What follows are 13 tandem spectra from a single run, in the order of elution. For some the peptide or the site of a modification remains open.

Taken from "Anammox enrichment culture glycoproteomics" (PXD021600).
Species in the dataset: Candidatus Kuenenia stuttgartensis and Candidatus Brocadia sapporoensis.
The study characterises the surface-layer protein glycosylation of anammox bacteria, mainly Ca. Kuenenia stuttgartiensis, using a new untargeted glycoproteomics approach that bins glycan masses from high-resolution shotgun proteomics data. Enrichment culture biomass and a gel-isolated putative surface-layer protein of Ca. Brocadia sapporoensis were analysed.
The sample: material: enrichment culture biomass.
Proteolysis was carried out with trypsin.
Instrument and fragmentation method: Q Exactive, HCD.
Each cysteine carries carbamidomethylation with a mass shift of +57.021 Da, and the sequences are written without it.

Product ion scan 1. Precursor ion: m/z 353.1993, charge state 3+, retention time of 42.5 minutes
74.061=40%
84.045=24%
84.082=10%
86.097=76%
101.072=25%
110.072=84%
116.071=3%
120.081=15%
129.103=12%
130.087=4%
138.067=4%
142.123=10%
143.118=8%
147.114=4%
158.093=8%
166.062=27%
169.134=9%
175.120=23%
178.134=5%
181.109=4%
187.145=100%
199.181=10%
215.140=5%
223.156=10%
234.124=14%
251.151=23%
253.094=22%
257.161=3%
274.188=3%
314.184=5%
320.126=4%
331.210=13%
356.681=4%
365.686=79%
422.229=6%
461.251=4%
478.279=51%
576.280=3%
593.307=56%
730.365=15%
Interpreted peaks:
y1	175.120
y2	274.188
y3	331.210
y4	478.279
y5	593.307
y6	730.365
y6 2+	365.686
y7 2+	422.229
b2	215.140
y1-NH3	158.093
y2-NH3	257.161
y3-NH3	314.184
y4-NH3	461.251
y5-NH3	576.280
y6-H2O 2+	356.681
a1	74.061
a2	187.145
internal-IH-CO	223.156
internal-IH	251.151
internal-HD	253.094
internal-DFG	320.126
L/I immonium	86.097
H immonium	110.072
F immonium	120.081
Call: TIIHDFGVR (0.99)
Elemental formula: C48H76N14O13
Precursor mass error: +4.2 ppm
Bond coverage: 7 of 8

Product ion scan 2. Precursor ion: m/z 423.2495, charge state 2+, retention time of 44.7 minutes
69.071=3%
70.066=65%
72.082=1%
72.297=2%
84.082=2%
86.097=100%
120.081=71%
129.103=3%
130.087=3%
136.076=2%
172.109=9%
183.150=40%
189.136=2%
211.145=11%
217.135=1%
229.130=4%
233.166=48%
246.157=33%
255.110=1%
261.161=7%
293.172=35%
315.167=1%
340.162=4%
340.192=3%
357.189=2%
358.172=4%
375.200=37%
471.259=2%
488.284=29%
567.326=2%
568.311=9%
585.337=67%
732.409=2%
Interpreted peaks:
y1	189.136
y2	246.157
y3	375.200
y4	488.284
y5	585.337
y5 2+	293.172
y6	732.409
b2	261.161
y1-NH3	172.109
y2-NH3	229.130
y3-H2O	357.189
y3-NH3	358.172
y4-NH3	471.259
y5-H2O	567.326
y5-NH3	568.311
a2	233.166
internal-PI-CO	183.150
internal-PI	211.145
P immonium	70.066
L/I immonium	86.097
F immonium	120.081
Call: IFPIEGR(+14.02) (0.90)
Elemental formula: C40H64N10O10
Precursor mass error: +4.4 ppm
Bond coverage: 6 of 6

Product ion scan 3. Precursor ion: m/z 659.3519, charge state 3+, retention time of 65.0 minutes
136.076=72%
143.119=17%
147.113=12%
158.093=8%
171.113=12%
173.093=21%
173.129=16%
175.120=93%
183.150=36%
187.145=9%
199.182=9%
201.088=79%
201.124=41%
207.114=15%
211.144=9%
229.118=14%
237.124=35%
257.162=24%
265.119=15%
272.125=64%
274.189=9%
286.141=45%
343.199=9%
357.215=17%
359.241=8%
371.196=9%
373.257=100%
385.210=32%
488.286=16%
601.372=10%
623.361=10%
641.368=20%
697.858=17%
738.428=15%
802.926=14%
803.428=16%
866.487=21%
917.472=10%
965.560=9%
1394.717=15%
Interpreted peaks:
y1	175.120
y3	359.241
y4	488.286
y5	601.372
y6	738.428
y7	866.487
y8	965.560
y12	1394.717
y12 2+	697.858
y14 2+	802.926
b2	201.088
b3	272.125
b4	371.196
y1-NH3	158.093
a2	173.093
a4	343.199
y14 2+ iso1	803.428
Call: AEAVPIGEDQVQHIELAR isolated at M+1 (0.99)
Elemental formula: C85H139N25O29
Bond coverage: 11 of 17

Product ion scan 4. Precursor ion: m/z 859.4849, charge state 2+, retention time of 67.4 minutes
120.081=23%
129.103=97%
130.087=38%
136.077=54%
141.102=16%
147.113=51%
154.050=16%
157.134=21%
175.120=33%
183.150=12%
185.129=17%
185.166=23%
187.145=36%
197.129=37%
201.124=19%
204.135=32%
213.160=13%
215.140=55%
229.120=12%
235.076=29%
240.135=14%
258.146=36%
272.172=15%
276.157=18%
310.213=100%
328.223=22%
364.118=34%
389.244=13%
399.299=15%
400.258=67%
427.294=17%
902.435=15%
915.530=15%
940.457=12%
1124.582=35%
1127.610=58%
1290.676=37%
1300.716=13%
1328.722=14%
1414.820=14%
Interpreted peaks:
y1	147.113
y2	276.157
y3	389.244
y7	915.530
y9	1127.610
y10	1290.676
b2	215.140
b3	328.223
b4	427.294
b11	1328.722
y1-H2O	129.103
y1-NH3	130.087
y2-H2O	258.146
b2-H2O	197.129
b3-H2O	310.213
a2	187.145
a4	399.299
internal-LV-CO	185.166
internal-LV	213.160
Y immonium	136.077
Call: LTLVYPDREIQIEK isolated at M+1 (0.99)
Elemental formula: C78H129N19O24
Bond coverage: 8 of 13

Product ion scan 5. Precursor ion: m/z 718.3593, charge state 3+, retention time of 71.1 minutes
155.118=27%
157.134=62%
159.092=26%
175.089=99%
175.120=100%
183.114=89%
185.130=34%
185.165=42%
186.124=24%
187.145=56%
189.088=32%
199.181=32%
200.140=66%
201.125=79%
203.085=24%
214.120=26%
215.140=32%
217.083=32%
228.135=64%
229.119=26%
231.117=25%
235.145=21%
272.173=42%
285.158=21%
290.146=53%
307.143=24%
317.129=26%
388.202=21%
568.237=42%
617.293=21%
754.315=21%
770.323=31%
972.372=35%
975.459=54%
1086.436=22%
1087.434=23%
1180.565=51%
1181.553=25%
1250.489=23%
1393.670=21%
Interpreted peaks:
y11	1180.565
y13	1393.670
b2	203.085
b4	317.129
a2	175.089
Call: MAGGVVMINVGAATESEMKEK isolated at M+1 (0.60); none of these (0.40)

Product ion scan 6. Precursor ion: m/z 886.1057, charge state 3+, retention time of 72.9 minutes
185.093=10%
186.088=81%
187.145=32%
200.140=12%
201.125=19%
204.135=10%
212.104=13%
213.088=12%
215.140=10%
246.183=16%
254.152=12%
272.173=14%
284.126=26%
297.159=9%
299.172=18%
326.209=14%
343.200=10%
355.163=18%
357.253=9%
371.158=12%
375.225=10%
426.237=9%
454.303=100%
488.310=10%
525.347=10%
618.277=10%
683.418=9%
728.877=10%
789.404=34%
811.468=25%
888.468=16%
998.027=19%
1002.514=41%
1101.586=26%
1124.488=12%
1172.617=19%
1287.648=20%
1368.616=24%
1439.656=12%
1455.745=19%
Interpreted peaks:
y3	357.253
y4	454.303
y5	525.347
y7	683.418
y9	811.468
y20 2+	998.027
b2	186.088
b3	299.172
internal-TLGA	343.200
Call: ANLSDCPDVSEEAKNTLGAASAPPIK isolated at M+1 (0.90)
Elemental formula: C111H183N31O42S
Bond coverage: 8 of 25

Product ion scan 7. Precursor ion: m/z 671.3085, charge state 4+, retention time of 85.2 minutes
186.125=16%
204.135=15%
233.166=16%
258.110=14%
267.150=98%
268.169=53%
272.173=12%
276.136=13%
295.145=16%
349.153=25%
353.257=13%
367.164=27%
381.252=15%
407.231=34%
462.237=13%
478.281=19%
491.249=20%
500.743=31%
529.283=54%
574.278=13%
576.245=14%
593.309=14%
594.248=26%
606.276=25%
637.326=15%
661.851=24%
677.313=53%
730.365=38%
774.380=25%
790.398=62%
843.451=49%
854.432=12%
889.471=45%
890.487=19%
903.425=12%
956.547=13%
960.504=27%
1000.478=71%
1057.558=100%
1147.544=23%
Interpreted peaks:
y3	407.231
y5	637.326
y6	774.380
y7	903.425
y8	1000.478
y8 2+	500.743
y9	1147.544
y9 2+	574.278
b2	295.145
a2	267.150
Call: FFQEYGKGDEWFFPEHTEPYK isolated at M+1 (0.90)
Elemental formula: C130H165N27O36
Bond coverage: 7 of 20

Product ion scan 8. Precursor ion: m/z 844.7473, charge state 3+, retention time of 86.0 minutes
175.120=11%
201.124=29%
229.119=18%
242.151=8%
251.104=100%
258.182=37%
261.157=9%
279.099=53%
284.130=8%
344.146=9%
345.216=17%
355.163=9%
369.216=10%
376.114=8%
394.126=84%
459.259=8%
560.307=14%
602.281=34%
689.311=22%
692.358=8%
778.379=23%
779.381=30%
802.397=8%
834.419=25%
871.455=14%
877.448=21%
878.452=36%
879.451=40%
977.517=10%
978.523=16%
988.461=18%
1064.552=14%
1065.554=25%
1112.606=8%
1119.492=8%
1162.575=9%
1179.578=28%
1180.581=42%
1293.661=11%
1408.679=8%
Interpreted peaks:
y2	261.157
y5	602.281
y6	689.311
y7	802.397
y9	988.461
y10	1119.492
b8	871.455
b10	1112.606
Call: ADITKENVIQWNMGELSPDENK isolated at M+1 (0.90)
Elemental formula: C108H171N29O39S
Bond coverage: 8 of 21

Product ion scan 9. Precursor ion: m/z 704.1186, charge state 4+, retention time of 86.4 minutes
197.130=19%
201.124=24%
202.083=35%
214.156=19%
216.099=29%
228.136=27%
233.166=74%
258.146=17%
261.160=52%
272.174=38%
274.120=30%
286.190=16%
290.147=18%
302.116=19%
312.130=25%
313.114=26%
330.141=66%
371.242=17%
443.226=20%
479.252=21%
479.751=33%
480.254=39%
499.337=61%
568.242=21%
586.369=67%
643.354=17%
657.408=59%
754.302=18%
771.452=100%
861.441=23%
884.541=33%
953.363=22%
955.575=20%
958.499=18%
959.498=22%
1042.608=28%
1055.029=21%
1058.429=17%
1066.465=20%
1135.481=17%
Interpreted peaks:
y4	499.337
y5	586.369
y6	657.408
y7	771.452
y8	884.541
y9	955.575
y10	1042.608
b2	202.083
b3	330.141
b4	443.226
y2-NH3	286.190
b3-H2O	312.130
b3-NH3	313.114
internal-PV	197.130
internal-LS	201.124
internal-SQ	216.099
internal-LN	228.136
internal-LF-CO	233.166
internal-LF	261.160
internal-DW-CO	274.120
internal-DW	302.116
Call: NSQLFIADWNHEEALSALNASPVRK isolated at M+3 (0.75); NSQLFIADWN(+0.98)HEEALSALNASPVRK isolated at M+2 (0.10)

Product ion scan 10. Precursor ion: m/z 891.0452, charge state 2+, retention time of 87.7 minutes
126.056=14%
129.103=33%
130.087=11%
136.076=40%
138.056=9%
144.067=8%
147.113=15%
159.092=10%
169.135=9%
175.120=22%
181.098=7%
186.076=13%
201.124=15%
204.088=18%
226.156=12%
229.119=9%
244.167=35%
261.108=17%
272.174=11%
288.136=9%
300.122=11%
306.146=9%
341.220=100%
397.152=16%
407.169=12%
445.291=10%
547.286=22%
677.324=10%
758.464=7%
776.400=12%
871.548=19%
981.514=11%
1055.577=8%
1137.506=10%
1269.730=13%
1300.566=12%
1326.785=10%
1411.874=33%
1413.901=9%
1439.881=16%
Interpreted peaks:
y1	147.113
y2	244.167
y3	341.220
b6	758.464
b7	871.548
b12	1326.785
b13	1439.881
y1-H2O	129.103
y1-NH3	130.087
y2-H2O	226.156
a13	1411.874
Call: RVEFLILPTVASLPPK isolated at M+1 (0.90)
Elemental formula: C85H142N20O21
Bond coverage: 6 of 15

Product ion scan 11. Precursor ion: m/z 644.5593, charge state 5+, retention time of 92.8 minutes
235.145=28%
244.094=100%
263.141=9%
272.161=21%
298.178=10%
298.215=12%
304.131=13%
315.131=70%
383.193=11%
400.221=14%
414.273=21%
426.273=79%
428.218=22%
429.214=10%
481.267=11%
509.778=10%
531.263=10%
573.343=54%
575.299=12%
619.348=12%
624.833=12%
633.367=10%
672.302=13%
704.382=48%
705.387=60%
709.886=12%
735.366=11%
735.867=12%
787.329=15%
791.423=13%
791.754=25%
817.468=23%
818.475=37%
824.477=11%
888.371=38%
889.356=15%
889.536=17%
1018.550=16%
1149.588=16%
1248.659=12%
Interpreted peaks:
y9 2+	481.267
y10	1018.550
y10 2+	509.778
y11	1149.588
y11 2+	575.299
y12	1248.659
y12 2+	624.833
y14 2+	709.886
y23 3+	791.423
b3	298.215
b6	619.348
y23 3+ iso1	791.754
Call: VVVYTGILPVTKDENGLAVVMGHEVAHAVAK isolated at M+2 (0.75); VVVYTGILPVTKDEN(+0.98)GLAVVMGHEVAHAVAK isolated at M+1 (0.10)

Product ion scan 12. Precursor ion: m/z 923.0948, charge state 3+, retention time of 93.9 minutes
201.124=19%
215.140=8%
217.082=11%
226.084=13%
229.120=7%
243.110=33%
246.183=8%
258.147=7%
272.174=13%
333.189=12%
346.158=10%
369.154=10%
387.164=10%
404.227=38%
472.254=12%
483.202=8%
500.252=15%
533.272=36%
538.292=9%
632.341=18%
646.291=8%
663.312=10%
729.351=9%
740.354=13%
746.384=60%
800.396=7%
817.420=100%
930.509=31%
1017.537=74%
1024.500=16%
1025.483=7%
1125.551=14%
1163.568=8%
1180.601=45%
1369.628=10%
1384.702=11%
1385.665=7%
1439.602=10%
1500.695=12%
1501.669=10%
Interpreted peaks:
y3	333.189
y4	404.227
y5	533.272
y6	632.341
y7	746.384
y8	817.420
y9	930.509
y10	1017.537
y11	1180.601
y13	1384.702
b2	243.110
b4	387.164
b5	500.252
b6	663.312
b14	1439.602
y7-NH3	729.351
y8-NH3	800.396
y11-NH3	1163.568
b2-NH3	226.084
b4-H2O	369.154
b6-NH3	646.291
a5	472.254
internal-SI	201.124
internal-TD	217.082
internal-VE	229.120
internal-SGI	258.147
Call: NQSGIYTDTTDADGFYSIANVEAGTR isolated at M+1 (0.99)
Elemental formula: C117H176N32O46
Bond coverage: 15 of 25

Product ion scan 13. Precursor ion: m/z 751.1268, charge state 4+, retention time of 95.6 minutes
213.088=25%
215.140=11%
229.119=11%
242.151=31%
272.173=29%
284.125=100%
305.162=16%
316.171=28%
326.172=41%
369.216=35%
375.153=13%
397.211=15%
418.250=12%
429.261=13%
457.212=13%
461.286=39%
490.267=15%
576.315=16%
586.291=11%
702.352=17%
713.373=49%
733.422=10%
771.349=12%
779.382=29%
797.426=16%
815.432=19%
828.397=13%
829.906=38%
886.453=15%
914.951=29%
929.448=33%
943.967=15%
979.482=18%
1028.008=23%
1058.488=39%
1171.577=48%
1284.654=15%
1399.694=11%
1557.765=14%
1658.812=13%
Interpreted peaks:
y4	461.286
y5	576.315
y6	713.373
y7	828.397
y8	929.448
y9	1058.488
y10	1171.577
y10 2+	586.291
y11	1284.654
y12	1399.694
y14	1557.765
y14 2+	779.382
y15	1658.812
y15 2+	829.906
y16 2+	886.453
y17 2+	943.967
y18 2+	979.482
y19 2+	1028.008
b2	242.151
b4	490.267
b6	702.352
b7	815.432
b7-H2O	797.426
internal-PD	213.088
internal-IT	215.140
internal-DL	229.119
internal-PAD	284.125
internal-PDL	326.172
internal-TGTD	375.153
internal-PADI	397.211
internal-PDLM	457.212
Call: IQFTPDLMPADITGTDILETDHDTGKR isolated at M+1 (0.99)
Elemental formula: C129H206N34O46S
Bond coverage: 19 of 26